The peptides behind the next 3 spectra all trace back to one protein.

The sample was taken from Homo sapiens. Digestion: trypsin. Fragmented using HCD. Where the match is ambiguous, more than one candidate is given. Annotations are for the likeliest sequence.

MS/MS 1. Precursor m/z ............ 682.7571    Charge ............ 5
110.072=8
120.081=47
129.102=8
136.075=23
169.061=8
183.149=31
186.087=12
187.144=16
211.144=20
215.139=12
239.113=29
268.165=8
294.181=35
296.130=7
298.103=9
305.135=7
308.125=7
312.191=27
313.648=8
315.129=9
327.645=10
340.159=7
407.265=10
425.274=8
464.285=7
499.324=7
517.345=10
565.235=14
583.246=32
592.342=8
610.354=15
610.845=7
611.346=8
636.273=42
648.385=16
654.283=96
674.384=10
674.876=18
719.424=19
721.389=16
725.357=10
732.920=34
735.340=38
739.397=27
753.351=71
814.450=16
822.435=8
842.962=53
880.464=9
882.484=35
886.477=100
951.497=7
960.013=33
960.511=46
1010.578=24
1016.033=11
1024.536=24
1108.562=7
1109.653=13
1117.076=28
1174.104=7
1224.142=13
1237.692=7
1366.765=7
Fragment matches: imm H = 110.072, imm F = 120.081, y(1)-H2O = 129.102, imm Y = 136.075, internal PL-CO = 183.149, internal GQ = 186.087, internal LT-CO = 187.144, internal PL = 211.144, internal LT = 215.139, b(2) = 239.113, internal AVP = 268.165, internal PLT-H2O = 294.181, internal SGY = 308.125, internal PLT = 312.191, internal QDA = 315.129, b(6)^2 = 327.645, b(3) = 340.159, internal PLTL = 425.274, y(4) = 517.345, b(5)-H2O = 565.235, b(5) = 583.246, y(10)-H2O^2 = 610.354, y(10)-NH3^2 = 610.845, y(10)-NH3^2 M+1 = 611.346, b(6)-H2O = 636.273, y(5) = 648.385, b(6) = 654.283, y(11)-H2O^2 = 674.384, y(11)-NH3^2 = 674.876, y(6) = 719.424, a(7) = 725.357, y(12)^2 = 732.920, b(7)-H2O = 735.340, b(7) = 753.351, y(13)^2 = 814.450, y(14)^2 = 842.962, y(7) = 882.484, y(15)^2 = 886.477, y(16)-NH3^2 = 951.497, y(16)^2 = 960.013, y(16)^2 M+1 = 960.511, y(8) = 1010.578, y(17)^2 = 1024.536, y(19)-NH3^2 = 1108.562, y(9) = 1109.653, y(19)^2 = 1117.076, y(21)^2 = 1224.142
Shortlist:
1. THTQDAVPLTLGQEFSGYVQQVKYAMTRIK, probability 0.99

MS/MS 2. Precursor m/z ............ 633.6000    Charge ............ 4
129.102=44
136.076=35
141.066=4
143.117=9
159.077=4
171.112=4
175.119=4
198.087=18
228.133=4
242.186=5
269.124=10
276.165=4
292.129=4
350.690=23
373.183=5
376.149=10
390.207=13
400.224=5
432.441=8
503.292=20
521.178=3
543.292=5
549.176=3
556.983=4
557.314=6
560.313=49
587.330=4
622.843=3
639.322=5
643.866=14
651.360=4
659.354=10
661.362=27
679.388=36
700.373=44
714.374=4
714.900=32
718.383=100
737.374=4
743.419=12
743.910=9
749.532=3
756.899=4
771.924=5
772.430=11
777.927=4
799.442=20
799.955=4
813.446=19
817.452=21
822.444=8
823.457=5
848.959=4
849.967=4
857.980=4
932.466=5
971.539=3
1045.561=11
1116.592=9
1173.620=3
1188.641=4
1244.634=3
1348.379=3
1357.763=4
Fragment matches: imm Y = 136.076, internal GT-H2O = 141.066, internal AV-CO = 143.117, internal GT = 159.077, internal AV = 171.112, y(1) = 175.119, internal LN = 228.133, b(2) = 242.186, y(2) = 276.165, y(7)-H2O^2 = 350.690, y(3)-NH3 = 373.183, y(3) = 390.207, y(8)-H2O^2 = 400.224, y(4) = 503.292, y(5)-NH3 = 543.292, y(5) = 560.313, b(10)^2 = 587.330, b(11)^2 = 643.866, internal PRIYE = 659.354, y(6) = 661.362, b(12)^2 = 679.388, y(7)-H2O = 700.373, b(13)^2 = 714.900, y(7) = 718.383, b(14)^2 = 743.419, b(15)^2 = 771.924, internal PRIYEL = 772.430, y(8)-H2O = 799.442, b(16)-H2O^2 = 813.446, y(8) = 817.452, b(16)^2 = 822.444, b(17)-H2O^2 = 848.959, b(17)^2 = 857.980, y(10)-H2O = 971.539, b(12) = 1357.763
Shortlist:
1. IKAAMPRIYELAAGGTAVGTGLNTR, probability 0.98

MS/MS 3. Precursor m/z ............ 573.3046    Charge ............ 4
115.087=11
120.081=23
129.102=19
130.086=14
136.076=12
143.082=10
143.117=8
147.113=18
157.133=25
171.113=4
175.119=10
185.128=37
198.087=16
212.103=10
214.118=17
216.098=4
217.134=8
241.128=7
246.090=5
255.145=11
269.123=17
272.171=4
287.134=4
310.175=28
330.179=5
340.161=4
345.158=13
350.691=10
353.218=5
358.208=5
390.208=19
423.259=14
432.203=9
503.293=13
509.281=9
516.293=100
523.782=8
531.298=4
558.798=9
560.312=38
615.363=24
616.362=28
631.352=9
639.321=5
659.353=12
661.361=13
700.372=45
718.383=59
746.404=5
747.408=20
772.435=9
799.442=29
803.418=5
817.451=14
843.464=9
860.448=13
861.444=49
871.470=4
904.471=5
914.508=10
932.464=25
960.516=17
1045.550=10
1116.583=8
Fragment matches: a(2) = 115.087, imm Y = 136.076, b(2) = 143.082, y(1) = 175.119, internal GGT-H2O = 198.087, internal GGT = 216.098, internal AGGT = 287.134, y(7)-H2O^2 = 350.691, y(3) = 390.208, y(4) = 503.293, y(11)^2 = 523.782, b(10)^2 = 558.798, y(5) = 560.312, internal PRIYE = 659.353, y(6) = 661.361, y(7)-H2O = 700.372, y(7) = 718.383, internal PRIYEL = 772.435, y(8)-H2O = 799.442, b(7) = 803.418, y(8) = 817.451, y(9)-NH3 = 871.470, a(8) = 904.471, b(8) = 932.464, y(19)^2 = 960.516, b(9) = 1045.550, b(10) = 1116.583
Shortlist:
1. AAMPRIYELAAGGTAVGTGLNTR, probability 0.99

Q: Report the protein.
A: Fumarate hydratase, mitochondrial (FH, P07954).

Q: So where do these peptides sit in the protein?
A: THTQDAVPLTLGQEFSGYVQQVKYAMTRIK (234-263), IKAAMPRIYELAAGGTAVGTGLNTR (262-286), AAMPRIYELAAGGTAVGTGLNTR (264-286).

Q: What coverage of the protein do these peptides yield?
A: Residues covered: 53; residues in the protein: 510; coverage: 10%.